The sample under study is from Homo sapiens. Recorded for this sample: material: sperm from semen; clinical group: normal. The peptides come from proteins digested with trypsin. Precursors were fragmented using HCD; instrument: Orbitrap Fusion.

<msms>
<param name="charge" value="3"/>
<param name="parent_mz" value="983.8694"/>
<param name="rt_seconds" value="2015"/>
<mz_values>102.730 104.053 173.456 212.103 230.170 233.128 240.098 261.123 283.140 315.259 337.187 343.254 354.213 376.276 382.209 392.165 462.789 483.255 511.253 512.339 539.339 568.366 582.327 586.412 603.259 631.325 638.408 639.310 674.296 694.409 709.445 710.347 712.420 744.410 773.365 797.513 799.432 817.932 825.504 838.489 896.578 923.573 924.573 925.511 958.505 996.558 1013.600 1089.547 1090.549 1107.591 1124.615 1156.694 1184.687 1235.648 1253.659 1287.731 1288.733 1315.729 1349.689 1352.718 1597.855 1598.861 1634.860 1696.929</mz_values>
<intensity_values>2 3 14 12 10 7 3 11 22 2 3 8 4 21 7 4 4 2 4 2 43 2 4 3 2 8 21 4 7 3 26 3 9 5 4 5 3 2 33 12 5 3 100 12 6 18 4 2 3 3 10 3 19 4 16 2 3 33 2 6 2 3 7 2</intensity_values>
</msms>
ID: (tmt)-LPQGSLVPYMPNAVEQASEAVYK(tmt) - secure, 99%
Chemical formula: C128[13C]8H215N29[15N]2O39S
Calculated mass: 2948.5723 Da
Precursor error: +4.8 ppm
Share of listed intensity explained: 87%
Protein: FAD synthase (FLAD1, Q8NFF5)
Location: 346-368
Organism: Homo sapiens
Measured neutral mass: 2948.586 Da
Residues whose order the peaks leave open: P2-Q3, G4-S5, P8-Y9, P11-A13
Fragment ions:
- 104.053: immonium M
- 212.103: internal PN
- 230.170: tag ion
- 233.128: internal PY-CO
- 261.123: internal PY
- 283.140: internal PQG
- 315.259: a1
- 343.254: b1
- 376.276: y1
- 382.209: internal PNAV
- 392.165: internal PYM
- 483.255: internal PQGSL
- 511.253: internal PNAVE
- 539.339: y2
- 568.366: b3
- 582.327: internal PQGSLV
- 603.259: internal PYMPN
- 638.408: y3
- 639.310: internal PNAVEQ
- 674.296: internal PYMPNA
- 694.409: b5-H2O
- 709.445: y4
- 712.420: b5
- 797.513: a6
- 817.932: y13^2+
- 825.504: b6
- 838.489: y5
- 896.578: a7
- 924.573: b7
- 925.511: y6
- 996.558: y7
- 1107.591: y8-NH3
- 1124.615: y8
- 1156.694: a9
- 1184.687: b9
- 1235.648: y9-H2O
- 1253.659: y9
- 1287.731: a10
- 1288.733: a10 13C
- 1315.729: b10
- 1352.718: y10
- 1597.855: b13
- 1598.861: b13 13C
- 1634.860: y13
- 1696.929: b14